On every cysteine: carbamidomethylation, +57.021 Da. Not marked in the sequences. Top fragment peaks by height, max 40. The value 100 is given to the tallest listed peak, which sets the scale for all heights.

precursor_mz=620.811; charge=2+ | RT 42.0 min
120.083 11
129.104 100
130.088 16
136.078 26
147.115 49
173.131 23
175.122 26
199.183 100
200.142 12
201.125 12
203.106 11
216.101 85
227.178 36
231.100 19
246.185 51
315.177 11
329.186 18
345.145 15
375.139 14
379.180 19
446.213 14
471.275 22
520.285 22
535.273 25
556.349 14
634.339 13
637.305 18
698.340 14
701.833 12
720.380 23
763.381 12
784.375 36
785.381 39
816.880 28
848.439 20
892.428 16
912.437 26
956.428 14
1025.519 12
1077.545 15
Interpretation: TNIQFSM(+15.99)IDR (prob. 99%)
Formula: C52H85N15O18S
Backbone bonds with an ion: 5 of 9
From protein: Tyrosine-protein kinase CpsD (RAK27_08225, A0AAW9K4L9)
Position in protein: 40-49
Measured neutral mass: 1239.607 Da
Peaks accounted for: 120.083 -> immonium F; 175.122 -> y(1); 216.101 -> b(2); 329.186 -> b(3); 637.305 -> y(5); 720.380 -> y(6)-CH4SO; 784.375 -> y(6); 848.439 -> y(7)-CH4SO; 912.437 -> y(7); 1025.519 -> y(8)

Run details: The sample: material: bacterial cells; medium: meat simulation medium; time: exponential growth phase. The protease used was trypsin. Fragmentation was carried out by HCD, with Q Exactive HF-X as the instrument.